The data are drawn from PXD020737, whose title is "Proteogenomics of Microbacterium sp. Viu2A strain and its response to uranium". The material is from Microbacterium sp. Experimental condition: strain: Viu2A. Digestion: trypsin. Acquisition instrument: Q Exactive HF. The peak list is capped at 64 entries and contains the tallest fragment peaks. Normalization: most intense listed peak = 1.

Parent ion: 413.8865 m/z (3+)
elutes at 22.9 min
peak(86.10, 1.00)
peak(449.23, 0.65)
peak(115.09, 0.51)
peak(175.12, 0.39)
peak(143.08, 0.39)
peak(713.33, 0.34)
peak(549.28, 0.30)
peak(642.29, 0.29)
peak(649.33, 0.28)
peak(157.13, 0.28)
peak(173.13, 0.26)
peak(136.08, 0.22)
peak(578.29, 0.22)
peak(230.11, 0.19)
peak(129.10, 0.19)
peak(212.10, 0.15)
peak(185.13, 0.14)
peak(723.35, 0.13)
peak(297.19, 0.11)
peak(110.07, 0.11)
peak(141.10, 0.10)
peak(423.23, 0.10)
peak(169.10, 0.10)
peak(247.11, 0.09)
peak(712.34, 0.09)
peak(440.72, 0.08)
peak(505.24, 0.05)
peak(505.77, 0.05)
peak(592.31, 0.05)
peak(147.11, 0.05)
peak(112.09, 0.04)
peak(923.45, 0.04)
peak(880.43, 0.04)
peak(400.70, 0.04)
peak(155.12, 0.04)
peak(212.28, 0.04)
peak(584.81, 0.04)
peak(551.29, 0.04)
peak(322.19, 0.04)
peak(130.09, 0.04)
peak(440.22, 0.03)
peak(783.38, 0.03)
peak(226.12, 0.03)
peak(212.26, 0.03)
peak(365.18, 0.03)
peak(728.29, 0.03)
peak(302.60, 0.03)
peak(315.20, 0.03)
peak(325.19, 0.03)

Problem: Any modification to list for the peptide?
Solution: Modifications to report: none.

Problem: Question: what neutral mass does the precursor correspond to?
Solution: (m/z − 1.00728) × 3 = 1238.638 Da.

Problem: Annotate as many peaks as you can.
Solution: L/I immonium at 86.10 | R-NH3 immonium at 112.09 | a2 at 115.09 | int. PA-CO at 141.10 | b2 at 143.08 | int. PA at 169.10 | y1 at 175.12 | b3-H2O at 212.10 | int. PAG at 226.12 | b3 at 230.11 | b4-H2O at 325.19 | y6²⁺ at 365.18 | y7²⁺ at 400.70 | y8-H2O²⁺ at 440.22 | y8-NH3²⁺ at 440.72 | y8²⁺ at 449.23 | y9²⁺ at 505.77 | y10²⁺ at 549.28 | y11²⁺ at 584.81 | y6-NH3 at 712.34 | y7-NH3 at 783.38 | y8-NH3 at 880.43

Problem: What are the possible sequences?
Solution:
- AASLPAGPERDR	99%

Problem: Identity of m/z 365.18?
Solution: Identity of m/z 365.18: y6²⁺ - the last 6 residues (GPERDR), charge 2+.

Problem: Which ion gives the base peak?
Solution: The ion at m/z 86.10 is L/I immonium, corresponding to the immonium ion of leucine or isoleucine.